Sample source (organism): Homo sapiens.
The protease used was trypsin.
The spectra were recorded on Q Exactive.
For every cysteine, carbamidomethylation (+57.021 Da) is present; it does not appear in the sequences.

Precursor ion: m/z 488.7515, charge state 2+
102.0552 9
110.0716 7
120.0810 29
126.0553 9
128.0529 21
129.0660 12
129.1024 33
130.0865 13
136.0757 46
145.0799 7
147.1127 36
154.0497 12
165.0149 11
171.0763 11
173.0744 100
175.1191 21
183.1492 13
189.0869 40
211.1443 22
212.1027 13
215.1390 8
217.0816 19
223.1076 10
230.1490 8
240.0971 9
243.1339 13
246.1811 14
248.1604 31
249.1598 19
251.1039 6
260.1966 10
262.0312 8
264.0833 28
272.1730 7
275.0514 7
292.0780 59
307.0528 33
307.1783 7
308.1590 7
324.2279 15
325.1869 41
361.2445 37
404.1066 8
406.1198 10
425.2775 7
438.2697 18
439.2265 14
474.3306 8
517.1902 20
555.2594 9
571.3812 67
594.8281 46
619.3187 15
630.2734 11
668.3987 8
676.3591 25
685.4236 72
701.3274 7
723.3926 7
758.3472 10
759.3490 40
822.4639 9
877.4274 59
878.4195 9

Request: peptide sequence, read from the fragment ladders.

In neutral form, the 2+ precursor at m/z 488.7515 has a mass of 975.488 Da.

y series, read from the C-terminus, beginning at water plus a proton (19.018):
y1 147.1127: +128.0949 = K
y2 248.1604: +101.0477 = T
y3 361.2445: +113.0841 = L/I
y4 474.3306: +113.0861 = L/I
y5 571.3812: +97.0506 = P
y6 685.4236: +114.0424 = N
Last y -> MH+ (whole peptide): 291.07 = a gap that fits C(+57.02) + M (order open)

Start at 1.007 (a proton) and follow the b series from the N-terminus:
b2 292.0780: +291.0707 = a gap that fits C(+57.02) + M (order open)
b3 406.1198: +114.0418 = N

These steps get as far as <gap 291.0707>NPLLTK, leaving the gaps open. L stands for leucine or isoleucine, which have the same mass.

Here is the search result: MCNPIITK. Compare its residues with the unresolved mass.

291.0707 Da is MC(cam), whose residues add up to 291.071.
Total: 975.488 Da calculated, 975.488 Da from the precursor.

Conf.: 99%
Ion assignments:
147.1127 → y1
248.1604 → y2
361.2445 → y3
474.3306 → y4
571.3812 → y5
685.4236 → y6
292.0780 → b2
406.1198 → b3
129.1024 → y1-H2O
130.0865 → y1-NH3
230.1490 → y2-H2O
668.3987 → y6-NH3
264.0833 → a2
324.2279 → int(PII)
325.1869 → int(NPI)
425.2775 → int(PIIT)
438.2697 → int(NPII)